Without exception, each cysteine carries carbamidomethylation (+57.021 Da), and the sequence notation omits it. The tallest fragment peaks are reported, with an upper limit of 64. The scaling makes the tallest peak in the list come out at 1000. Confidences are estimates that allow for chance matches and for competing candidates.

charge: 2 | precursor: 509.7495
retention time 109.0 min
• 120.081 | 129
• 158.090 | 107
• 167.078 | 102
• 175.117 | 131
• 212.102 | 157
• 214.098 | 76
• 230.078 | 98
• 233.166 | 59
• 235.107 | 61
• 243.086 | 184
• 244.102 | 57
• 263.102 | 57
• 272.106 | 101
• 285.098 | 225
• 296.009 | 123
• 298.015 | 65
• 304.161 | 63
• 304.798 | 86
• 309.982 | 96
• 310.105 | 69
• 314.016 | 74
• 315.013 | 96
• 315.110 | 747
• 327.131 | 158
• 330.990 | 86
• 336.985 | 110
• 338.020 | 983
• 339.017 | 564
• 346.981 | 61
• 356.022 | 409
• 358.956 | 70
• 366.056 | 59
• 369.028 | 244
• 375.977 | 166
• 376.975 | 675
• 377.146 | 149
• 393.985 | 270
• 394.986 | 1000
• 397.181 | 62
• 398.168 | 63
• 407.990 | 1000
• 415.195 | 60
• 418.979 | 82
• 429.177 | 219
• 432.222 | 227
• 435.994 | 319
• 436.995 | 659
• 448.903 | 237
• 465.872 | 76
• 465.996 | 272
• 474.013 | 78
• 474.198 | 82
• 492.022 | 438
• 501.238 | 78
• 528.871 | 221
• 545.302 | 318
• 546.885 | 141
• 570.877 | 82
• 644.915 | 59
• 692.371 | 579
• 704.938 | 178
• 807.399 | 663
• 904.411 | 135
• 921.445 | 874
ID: PNDFLQER
Est. probability: 0.99
Chemical formula: C44H67N13O15 | Calculated monoisotopic mass: 1017.4880 Da | Error: -3.4 ppm | Bonds covered: 7 of 7 | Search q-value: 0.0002 | Measured neutral mass: 1017.484 Da
Fragment assignments:
m/z 120.081: Imm-F
m/z 158.090: y1-NH3
m/z 175.117: y1
m/z 212.102: b2
m/z 304.161: y2
m/z 310.105: b3-NH3
m/z 327.131: b3
m/z 377.146: internal NDF
m/z 415.195: y3-NH3
m/z 432.222: y3
m/z 474.198: b4
m/z 501.238: parent-NH3++
m/z 545.302: y4
m/z 692.371: y5
m/z 807.399: y6
m/z 904.411: y7-NH3
m/z 921.445: y7

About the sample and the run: Recorded for this sample: organism: Physcomitrella patens. Digest: trypsin. Note that the instrument was TripleTOF 5600.